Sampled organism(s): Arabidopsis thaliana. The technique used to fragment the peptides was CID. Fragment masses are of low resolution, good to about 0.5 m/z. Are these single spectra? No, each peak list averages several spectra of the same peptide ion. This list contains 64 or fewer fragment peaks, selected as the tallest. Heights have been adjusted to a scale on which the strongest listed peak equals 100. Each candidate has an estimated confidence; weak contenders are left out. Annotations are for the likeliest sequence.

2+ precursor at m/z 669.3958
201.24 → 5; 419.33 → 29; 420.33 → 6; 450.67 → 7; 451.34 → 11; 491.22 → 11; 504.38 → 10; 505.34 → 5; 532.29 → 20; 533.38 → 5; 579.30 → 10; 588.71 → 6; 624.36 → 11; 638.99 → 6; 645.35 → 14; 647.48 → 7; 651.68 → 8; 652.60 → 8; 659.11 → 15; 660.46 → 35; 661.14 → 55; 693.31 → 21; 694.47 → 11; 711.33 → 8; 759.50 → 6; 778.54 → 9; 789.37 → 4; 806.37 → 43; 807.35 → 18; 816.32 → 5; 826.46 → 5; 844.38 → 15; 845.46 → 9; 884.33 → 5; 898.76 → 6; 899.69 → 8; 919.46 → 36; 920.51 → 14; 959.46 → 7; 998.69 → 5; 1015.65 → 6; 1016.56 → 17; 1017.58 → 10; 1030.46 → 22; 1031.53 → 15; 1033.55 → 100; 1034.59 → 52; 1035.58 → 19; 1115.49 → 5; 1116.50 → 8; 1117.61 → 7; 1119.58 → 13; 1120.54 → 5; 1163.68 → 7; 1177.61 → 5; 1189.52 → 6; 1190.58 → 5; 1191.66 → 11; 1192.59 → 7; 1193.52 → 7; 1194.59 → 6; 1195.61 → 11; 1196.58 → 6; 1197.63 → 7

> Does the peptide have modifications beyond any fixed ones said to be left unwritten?
Affirmative: an iTRAQ 8-plex tag on the N-terminus.

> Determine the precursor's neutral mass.
The neutral mass is 1336.777 Da, from (m/z − 1.00728) × 2.

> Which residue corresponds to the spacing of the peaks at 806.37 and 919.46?
The interval measures 113.09 and matches leucine or isoleucine (L/I), residue mass 113.08.

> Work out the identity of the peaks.
- 579.30: y(5)
- 693.31: y(6)
- 806.37: y(7)
- 919.46: y(8)
- 419.33: b(1)
- 532.29: b(2)
- 645.35: b(3)
- 759.50: b(4)
- 816.32: b(5)
- 1016.56: b(7)
- 1163.68: b(8)
- 789.37: y(7)-NH3
- 451.34: y(8)-H2O^2+
- 998.69: b(7)-H2O
- 504.38: a(2)
- 660.46: precursor-H2O^2+
- 661.14: precursor-NH3^2+
- 420.33: b(1) 13C
- 533.38: b(2) 13C
- 694.47: y(6) 13C
- 807.35: y(7) 13C
- 920.51: y(8) 13C
- 1017.58: b(7) 13C

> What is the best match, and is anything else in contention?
{"(itraq8)-NILNGTVFR": "almost certain"}